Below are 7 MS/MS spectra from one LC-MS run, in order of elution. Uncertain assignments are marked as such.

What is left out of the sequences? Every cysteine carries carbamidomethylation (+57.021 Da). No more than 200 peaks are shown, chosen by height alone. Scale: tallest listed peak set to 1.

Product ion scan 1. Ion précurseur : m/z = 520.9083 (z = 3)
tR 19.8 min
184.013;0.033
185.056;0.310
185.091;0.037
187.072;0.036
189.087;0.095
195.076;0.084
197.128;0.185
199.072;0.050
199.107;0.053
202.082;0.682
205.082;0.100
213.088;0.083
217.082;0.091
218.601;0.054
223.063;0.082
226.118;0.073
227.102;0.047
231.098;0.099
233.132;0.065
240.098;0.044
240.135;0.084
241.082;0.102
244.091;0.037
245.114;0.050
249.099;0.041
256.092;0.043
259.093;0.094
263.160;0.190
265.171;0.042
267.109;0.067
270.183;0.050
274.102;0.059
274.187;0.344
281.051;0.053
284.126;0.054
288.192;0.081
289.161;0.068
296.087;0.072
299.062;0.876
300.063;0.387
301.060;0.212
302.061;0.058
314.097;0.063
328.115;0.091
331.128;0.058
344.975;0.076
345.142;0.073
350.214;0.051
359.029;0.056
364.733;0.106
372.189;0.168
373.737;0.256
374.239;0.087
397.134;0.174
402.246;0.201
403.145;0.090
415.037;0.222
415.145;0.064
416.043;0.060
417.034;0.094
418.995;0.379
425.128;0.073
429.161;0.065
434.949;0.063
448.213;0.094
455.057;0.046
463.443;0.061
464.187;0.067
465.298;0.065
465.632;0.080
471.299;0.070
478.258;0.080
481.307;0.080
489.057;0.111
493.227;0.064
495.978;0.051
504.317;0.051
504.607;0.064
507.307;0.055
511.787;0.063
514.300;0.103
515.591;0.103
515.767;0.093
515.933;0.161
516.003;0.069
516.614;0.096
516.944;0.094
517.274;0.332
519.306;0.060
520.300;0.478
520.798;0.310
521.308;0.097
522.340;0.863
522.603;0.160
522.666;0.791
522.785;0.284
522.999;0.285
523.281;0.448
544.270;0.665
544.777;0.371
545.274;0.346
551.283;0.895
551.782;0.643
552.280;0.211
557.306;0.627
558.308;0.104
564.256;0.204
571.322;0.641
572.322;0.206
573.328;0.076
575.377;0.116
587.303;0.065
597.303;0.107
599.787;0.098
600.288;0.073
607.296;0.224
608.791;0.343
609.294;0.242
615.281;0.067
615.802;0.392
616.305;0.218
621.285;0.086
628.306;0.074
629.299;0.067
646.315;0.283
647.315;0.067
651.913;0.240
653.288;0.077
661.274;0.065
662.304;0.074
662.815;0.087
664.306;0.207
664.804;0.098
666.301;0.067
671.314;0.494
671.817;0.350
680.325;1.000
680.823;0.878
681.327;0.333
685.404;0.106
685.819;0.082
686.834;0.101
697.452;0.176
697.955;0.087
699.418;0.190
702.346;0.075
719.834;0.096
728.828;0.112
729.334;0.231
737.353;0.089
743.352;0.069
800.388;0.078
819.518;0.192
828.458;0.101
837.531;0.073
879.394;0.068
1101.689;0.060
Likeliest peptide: SNEEGSEEKGPE[+14.0157]VR
Match confidence: 80%
Competing matches: anything else, probability 20%
Fragment annotation: y12++ = 680.33, y10++ = 551.28, y12++ iso1 = 680.82, b2+ = 202.08, y10++ iso1 = 551.78, y5+ = 571.32, y12-H2O++ = 671.31, y11++ = 615.80, y12-H2O++ iso1 = 671.82, y2+ = 274.19, y12++ iso2 = 681.33, b2-NH3+ = 185.06, y11-NH3++ = 607.30, y11++ iso1 = 616.31, y10++ iso2 = 552.28, y5+ iso1 = 572.32, y6+ = 699.42, y13-NH3++ = 728.83, y4+ = 514.30, y7+ = 828.46, internal EEGS = 403.15, y13++ = 737.35, y5+ iso2 = 573.33, b3-NH3+ = 314.10, internal EGS = 274.10, b3+ = 331.13, y6++ = 350.21, internal EGS-H2O = 256.09

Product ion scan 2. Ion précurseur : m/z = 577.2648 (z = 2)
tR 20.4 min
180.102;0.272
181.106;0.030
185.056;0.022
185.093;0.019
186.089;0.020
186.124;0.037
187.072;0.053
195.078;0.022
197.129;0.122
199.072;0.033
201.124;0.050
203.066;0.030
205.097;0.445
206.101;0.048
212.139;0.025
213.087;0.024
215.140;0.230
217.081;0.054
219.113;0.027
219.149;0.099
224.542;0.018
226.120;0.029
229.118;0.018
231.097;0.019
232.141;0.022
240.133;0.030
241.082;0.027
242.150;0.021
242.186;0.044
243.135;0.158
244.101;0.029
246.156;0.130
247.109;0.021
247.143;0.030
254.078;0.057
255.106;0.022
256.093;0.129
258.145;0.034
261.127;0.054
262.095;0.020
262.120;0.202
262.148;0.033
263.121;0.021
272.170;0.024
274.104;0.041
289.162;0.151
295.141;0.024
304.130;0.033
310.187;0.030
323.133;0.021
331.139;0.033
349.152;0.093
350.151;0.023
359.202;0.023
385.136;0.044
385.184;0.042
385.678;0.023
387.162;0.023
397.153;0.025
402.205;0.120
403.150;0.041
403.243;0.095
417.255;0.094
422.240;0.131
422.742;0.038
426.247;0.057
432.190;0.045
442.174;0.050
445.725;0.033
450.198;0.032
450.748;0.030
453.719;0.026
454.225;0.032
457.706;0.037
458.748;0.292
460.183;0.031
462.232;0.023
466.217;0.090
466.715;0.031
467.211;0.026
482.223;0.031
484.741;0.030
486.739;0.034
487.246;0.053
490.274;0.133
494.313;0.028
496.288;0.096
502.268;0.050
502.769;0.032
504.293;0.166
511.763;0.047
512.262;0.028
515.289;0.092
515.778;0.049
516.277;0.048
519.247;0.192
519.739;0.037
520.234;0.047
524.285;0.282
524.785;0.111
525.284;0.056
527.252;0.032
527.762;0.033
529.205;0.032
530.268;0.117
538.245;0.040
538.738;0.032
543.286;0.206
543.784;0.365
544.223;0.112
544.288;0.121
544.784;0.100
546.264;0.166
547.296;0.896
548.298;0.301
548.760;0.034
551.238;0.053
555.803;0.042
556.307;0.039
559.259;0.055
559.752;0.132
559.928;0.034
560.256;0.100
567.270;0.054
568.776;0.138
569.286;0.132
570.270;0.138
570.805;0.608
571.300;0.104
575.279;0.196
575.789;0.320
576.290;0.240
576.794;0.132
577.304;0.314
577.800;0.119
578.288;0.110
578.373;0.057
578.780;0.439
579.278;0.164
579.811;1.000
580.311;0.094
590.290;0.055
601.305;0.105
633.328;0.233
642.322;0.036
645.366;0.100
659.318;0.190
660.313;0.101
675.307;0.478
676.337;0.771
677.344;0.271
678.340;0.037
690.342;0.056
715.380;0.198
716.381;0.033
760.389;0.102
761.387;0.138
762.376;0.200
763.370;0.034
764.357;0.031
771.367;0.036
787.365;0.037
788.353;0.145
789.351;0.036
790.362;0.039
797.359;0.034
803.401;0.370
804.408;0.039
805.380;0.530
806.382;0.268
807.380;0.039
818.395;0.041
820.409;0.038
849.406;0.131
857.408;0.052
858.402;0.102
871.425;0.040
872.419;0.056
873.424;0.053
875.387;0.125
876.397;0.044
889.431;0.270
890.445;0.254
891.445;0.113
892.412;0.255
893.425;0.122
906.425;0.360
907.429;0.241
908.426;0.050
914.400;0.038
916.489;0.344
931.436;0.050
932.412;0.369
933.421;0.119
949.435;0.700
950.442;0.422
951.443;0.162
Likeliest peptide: GFGSEEGSR[+0.9840]AR
Match confidence: 90%
Fragment annotation: y5+ = 547.30, y6+ = 676.34, y9+ = 949.44, y7+ = 805.38, b2+ = 205.10, y9+ iso1 = 950.44, y9-NH3+ = 932.41, y5+ iso1 = 548.30, y6+ iso1 = 677.34, y7+ iso1 = 806.38, y8+ = 892.41, b3+ = 262.12, y6-NH3+ = 659.32, y9+ iso2 = 951.44, y7-NH3+ = 788.35, y4+ = 490.27, y2+ = 246.16, internal GSE-H2O = 256.09, y8-NH3+ = 875.39, y9-NH3+ iso1 = 933.42, y5-NH3+ = 530.27, y3+ = 403.24, b4+ = 349.15, y9-H2O++ = 466.22, b2+ iso1 = 206.10, y8-NH3+ iso1 = 876.40, internal GSE = 274.10, y7+ iso2 = 807.38, y7-H2O+ = 787.37, y7-NH3+ iso1 = 789.35, y10++ = 548.76, b4-H2O+ = 331.14, b5-H2O+ = 460.18, y9-H2O++ iso1 = 466.72, b3+ iso1 = 263.12

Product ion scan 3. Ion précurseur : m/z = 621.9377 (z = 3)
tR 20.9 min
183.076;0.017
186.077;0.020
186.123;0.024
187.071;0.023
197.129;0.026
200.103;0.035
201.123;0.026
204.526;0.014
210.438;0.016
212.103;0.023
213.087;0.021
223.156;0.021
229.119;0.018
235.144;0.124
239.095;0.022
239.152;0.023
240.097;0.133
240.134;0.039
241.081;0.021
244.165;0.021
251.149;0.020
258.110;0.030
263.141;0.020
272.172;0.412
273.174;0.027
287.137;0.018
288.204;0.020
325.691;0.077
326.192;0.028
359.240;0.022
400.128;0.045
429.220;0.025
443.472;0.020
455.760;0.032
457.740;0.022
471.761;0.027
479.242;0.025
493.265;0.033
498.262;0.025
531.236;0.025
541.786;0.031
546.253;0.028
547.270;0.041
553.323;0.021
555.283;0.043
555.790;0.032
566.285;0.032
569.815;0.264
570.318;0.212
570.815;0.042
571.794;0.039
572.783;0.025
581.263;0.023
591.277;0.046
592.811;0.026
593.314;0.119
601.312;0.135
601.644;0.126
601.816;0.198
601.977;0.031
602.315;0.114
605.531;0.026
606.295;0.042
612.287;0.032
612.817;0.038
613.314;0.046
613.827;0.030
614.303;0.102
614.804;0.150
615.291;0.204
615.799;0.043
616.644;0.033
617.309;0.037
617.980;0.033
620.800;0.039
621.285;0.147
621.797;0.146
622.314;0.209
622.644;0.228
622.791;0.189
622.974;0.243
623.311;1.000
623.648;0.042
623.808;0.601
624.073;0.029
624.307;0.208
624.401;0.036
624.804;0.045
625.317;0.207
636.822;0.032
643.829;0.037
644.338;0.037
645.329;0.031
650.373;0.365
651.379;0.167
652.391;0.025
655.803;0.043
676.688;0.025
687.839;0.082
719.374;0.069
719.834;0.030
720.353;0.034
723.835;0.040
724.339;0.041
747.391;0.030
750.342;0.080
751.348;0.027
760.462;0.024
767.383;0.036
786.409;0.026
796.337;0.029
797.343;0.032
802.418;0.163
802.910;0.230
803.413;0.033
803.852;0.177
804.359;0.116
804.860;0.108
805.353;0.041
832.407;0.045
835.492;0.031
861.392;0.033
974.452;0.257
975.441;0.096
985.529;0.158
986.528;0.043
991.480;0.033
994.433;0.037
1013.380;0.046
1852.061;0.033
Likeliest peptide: unknown

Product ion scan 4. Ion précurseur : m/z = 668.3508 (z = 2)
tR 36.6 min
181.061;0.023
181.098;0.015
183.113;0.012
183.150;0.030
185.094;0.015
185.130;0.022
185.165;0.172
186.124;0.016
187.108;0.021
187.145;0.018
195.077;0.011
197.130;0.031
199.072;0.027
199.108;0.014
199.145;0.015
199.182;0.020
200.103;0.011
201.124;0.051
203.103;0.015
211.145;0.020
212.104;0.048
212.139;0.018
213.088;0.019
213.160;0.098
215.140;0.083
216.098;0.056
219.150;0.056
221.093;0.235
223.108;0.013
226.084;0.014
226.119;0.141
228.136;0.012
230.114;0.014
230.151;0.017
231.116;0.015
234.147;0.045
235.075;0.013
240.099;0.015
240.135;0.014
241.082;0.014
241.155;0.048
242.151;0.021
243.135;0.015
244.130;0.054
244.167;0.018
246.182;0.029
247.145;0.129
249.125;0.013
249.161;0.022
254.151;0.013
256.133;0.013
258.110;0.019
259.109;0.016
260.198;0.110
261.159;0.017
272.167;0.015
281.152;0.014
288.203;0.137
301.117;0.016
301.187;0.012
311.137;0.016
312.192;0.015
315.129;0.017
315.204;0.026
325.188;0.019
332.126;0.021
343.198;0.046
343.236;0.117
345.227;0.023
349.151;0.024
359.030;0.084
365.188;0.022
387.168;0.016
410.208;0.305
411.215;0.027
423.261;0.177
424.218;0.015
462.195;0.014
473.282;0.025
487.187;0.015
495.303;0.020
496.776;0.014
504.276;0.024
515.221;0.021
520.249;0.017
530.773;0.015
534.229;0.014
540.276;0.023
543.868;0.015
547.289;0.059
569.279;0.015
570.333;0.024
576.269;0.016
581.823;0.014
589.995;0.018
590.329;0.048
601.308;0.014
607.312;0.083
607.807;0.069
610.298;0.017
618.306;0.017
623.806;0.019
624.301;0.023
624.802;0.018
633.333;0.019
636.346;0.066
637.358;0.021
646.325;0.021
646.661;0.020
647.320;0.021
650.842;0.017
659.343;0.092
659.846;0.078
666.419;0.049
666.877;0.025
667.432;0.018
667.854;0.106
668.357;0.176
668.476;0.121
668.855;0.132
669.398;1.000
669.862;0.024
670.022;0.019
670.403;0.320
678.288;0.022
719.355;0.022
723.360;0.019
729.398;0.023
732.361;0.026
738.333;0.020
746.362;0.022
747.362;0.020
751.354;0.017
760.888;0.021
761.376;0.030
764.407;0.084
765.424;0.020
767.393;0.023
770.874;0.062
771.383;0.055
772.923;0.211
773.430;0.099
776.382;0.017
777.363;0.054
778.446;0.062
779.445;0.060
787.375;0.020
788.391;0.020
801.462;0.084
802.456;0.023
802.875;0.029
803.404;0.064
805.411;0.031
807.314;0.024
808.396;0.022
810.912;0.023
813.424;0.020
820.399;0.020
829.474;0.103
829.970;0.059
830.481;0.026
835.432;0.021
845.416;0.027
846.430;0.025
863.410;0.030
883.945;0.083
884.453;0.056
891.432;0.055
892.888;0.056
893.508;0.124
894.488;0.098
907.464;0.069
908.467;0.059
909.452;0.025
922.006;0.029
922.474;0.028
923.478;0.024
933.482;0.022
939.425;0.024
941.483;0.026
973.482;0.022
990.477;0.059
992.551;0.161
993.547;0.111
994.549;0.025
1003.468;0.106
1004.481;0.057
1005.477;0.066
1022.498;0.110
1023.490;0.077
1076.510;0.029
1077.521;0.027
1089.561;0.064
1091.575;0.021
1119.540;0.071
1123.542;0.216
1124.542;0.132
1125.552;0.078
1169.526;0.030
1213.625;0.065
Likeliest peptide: VLTDE[+14.0157]QYQAVR
Match confidence: 90%
Fragment annotation: y9+ = 1123.54, a2+ = 185.17, y9+ iso1 = 1124.54, y8+ = 1022.50, b2+ = 213.16, parent-H2O++ = 659.34, y6+ = 764.41, y9+ iso2 = 1125.55, parent-H2O++ iso1 = 659.85, y7+ = 907.46, y8-NH3+ = 1005.48, y5+ = 636.35, y7+ iso1 = 908.47, b7+ = 863.41, b7-H2O+ = 845.42, y4+ = 473.28, y3+ = 345.23, y10-NH3++ = 610.30

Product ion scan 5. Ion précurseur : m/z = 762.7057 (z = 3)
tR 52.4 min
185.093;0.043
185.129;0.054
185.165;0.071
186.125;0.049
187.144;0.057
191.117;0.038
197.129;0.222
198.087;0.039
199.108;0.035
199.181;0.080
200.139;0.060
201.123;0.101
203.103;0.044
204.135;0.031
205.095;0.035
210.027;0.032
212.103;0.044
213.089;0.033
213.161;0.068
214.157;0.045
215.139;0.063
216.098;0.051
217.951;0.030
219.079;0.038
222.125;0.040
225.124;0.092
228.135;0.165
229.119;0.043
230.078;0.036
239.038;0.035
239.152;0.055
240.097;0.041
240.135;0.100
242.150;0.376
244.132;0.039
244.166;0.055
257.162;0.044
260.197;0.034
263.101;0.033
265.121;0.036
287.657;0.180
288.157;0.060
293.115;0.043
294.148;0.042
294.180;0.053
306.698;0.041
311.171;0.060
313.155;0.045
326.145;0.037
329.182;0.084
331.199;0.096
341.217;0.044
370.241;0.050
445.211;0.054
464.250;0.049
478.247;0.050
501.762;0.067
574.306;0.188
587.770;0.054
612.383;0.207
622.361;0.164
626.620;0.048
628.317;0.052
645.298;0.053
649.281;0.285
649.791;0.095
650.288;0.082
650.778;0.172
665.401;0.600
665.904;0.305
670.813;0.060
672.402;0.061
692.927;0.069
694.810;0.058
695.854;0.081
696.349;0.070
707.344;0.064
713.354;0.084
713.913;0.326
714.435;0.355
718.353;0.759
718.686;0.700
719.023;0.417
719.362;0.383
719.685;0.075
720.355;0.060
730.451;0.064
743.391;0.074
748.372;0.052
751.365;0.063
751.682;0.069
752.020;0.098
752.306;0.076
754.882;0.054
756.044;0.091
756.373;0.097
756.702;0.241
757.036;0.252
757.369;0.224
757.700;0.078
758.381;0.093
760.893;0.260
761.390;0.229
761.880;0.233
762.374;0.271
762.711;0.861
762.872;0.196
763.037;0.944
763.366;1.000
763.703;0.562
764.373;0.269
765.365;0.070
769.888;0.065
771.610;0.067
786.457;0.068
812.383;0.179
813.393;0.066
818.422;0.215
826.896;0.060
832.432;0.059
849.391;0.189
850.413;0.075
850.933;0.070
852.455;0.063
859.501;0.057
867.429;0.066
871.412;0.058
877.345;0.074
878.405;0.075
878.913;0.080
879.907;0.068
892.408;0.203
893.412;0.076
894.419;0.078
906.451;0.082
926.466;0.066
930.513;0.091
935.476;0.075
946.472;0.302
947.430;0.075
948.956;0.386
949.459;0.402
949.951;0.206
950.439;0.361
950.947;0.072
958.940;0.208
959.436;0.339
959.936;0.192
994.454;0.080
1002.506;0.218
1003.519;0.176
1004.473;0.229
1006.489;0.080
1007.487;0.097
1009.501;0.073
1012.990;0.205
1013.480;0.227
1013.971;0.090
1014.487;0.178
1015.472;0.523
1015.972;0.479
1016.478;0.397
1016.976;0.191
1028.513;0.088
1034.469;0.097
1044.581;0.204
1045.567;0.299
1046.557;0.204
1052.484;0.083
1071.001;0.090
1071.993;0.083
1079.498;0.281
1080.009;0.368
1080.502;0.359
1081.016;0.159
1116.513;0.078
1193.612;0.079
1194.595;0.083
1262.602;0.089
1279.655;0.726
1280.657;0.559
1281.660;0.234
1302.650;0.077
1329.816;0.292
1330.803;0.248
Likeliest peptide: KQLCSFEIYEVPW[+31.9898]ENRR
Match confidence: 35%
Competing matches: anything else, probability 65%
Fragment annotation: y15++ = 1015.47, y15++ iso1 = 1015.97, y15++ iso2 = 1016.48, y16++ iso1 = 1080.01, y14-NH3++ = 950.44, y16++ iso2 = 1080.50, y14++ iso1 = 959.44, y16++ = 1079.50, parent-H2O+++ iso1 = 757.04, parent-H2O+++ = 756.70, parent-H2O+++ iso2 = 757.37, y14++ = 958.94, y14++ iso2 = 959.94, y15++ iso3 = 1016.98, y4+ = 574.31, y4++ = 287.66, b2-NH3+ = 240.14, b8+ iso1 = 1007.49, y16-NH3++ = 1071.00, y9-H2O+ = 1262.60, b8+ = 1006.49, parent-H2O+++ iso3 = 757.70, y14-NH3++ iso1 = 950.95, y12-NH3++ = 826.90, y4++ iso1 = 288.16, y6-H2O+ = 871.41, b2-H2O+ = 239.15, y6++ = 445.21, b3+ = 370.24, b2+ = 257.16

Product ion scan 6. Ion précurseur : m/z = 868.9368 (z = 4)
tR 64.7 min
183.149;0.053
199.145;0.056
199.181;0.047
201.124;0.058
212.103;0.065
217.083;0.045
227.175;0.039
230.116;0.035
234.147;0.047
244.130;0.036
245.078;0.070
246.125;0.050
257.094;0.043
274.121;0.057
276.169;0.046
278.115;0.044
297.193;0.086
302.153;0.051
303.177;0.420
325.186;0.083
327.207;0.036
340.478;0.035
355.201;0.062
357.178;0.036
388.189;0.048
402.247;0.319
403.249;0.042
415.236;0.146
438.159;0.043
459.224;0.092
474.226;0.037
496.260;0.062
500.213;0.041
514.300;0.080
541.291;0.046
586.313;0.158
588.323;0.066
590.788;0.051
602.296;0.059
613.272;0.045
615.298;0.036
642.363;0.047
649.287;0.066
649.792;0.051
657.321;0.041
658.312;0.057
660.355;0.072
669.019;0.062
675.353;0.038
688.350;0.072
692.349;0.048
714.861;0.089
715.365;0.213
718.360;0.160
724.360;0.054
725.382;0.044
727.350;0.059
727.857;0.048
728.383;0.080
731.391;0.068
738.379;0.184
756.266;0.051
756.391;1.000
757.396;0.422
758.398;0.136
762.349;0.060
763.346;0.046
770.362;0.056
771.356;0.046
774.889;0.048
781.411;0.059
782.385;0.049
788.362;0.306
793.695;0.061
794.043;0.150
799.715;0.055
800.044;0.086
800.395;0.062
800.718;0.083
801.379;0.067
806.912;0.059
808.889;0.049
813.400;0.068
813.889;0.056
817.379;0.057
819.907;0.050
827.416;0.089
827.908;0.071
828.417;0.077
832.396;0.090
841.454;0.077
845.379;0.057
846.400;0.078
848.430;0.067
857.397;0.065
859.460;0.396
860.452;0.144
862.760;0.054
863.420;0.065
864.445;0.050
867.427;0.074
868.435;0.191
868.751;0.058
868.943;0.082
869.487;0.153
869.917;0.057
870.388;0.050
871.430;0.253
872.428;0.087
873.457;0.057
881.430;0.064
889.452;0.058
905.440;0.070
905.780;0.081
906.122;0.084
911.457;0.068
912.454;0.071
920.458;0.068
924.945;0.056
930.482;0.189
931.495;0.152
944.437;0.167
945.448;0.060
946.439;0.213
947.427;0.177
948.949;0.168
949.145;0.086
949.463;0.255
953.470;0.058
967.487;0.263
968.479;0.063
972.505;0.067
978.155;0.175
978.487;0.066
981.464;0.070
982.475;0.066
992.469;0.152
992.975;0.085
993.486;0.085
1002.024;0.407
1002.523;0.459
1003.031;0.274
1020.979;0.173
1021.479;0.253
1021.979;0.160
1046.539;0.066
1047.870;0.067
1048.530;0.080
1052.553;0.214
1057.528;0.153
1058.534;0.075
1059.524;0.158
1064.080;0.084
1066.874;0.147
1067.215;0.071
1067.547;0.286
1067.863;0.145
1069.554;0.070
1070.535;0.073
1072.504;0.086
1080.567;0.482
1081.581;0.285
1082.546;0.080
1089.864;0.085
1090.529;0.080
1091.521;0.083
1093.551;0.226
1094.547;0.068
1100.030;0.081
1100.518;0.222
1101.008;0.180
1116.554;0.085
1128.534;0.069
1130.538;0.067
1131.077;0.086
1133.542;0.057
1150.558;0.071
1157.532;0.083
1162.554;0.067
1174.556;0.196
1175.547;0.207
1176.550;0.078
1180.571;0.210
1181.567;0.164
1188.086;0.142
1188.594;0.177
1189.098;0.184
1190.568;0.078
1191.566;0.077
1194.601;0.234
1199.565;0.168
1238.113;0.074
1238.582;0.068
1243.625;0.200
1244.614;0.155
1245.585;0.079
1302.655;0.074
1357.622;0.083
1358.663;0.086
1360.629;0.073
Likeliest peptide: WSGPLSLQEVDEQPQHPLHVTYAGAAVDELGK picked at isotope +1
Match confidence: 75%
Competing matches: WSGPLSLQEVDEQ[+0.9840]PQHPLHVTYAGAAVDELGK, probability 10%; anything else, probability 15%
Fragment annotation (best match): y19++ iso1 = 1002.52, y19++ = 1002.02, y9+ = 859.46, y19++ iso2 = 1003.03, y12+ = 1194.60, y11+ = 1093.55, y10+ = 930.48, y22++ iso2 = 1189.10, y22++ iso1 = 1188.59, y20-NH3++ = 1057.53, y30+++ = 1066.87, y22++ = 1188.09, y9-H2O+ = 841.45, y6+ = 660.36, y30+++ iso1 = 1067.22, b9-NH3+ = 981.46, y11+ iso1 = 1094.55, y7+ = 731.39, y29+++ = 1047.87, b9-NH3+ iso1 = 982.48, y17++ = 889.45, b2+ = 274.12, a2+ = 246.13

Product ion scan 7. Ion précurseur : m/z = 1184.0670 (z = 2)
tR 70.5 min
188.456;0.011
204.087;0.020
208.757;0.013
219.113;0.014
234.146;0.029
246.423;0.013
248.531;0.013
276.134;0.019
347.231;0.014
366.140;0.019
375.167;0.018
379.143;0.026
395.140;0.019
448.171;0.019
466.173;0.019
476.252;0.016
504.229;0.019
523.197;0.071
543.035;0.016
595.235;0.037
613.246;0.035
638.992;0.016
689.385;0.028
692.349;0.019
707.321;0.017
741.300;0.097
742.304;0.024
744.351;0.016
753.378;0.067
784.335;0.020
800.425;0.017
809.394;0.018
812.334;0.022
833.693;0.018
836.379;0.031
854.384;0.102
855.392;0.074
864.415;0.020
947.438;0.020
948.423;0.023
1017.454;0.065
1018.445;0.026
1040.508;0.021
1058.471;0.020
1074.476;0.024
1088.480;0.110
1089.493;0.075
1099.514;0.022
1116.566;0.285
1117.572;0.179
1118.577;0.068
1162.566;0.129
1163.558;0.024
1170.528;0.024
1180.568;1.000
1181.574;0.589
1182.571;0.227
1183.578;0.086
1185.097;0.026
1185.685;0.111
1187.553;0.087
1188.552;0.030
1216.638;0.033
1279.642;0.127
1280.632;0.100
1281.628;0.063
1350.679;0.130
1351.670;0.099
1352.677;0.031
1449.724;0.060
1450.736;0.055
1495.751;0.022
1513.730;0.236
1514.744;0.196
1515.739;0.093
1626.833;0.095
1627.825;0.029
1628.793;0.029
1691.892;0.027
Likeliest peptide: AFCSFQIYAVPW[+15.9949]QGTM[+15.9949]TLSK
Match confidence: 70%
Competing matches: AFCSFQIYAVP[+15.9949]WQGTM[+15.9949]TLSK, probability 5%; anything else, probability 25%
Fragment annotation (best match): y10+ = 1180.57, y10+ iso1 = 1181.57, y10-CH4SO+ = 1116.57, y13+ = 1513.73, y10+ iso2 = 1182.57, y13+ iso1 = 1514.74, y10-CH4SO+ iso1 = 1117.57, y12+ = 1350.68, y10-H2O+ = 1162.57, y11+ = 1279.64, b9+ = 1088.48, b7+ = 854.38, b6+ = 741.30, y14+ = 1626.83, y13+ iso2 = 1515.74, b10+ = 1187.55, y10+ iso3 = 1183.58, b9+ iso1 = 1089.49, b7+ iso1 = 855.39, internal CSFQ = 523.20, y10-CH4SO+ iso2 = 1118.58, y7+ = 753.38, b8+ = 1017.45, b5-H2O+ = 595.24, b5+ = 613.25, b7-H2O+ = 836.38, b10+ iso1 = 1188.55, y2+ = 234.15, y14+ iso1 = 1627.83, y7-CH4SO+ = 689.39, b3+ = 379.14, b6+ iso1 = 742.30, b10-NH3+ = 1170.53, y13-H2O+ = 1495.75, y8-NH3+ = 864.42, b4-H2O+ = 448.17, internal FQ = 276.13, internal FCS = 395.14, b4+ = 466.17, internal SFQI = 476.25, y3+ = 347.23, b2+ = 219.11

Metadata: Source organism: Homo sapiens. Proteolytic enzyme: trypsin. The measurements used Q Exactive as the mass spectrometer and HCD for fragmentation.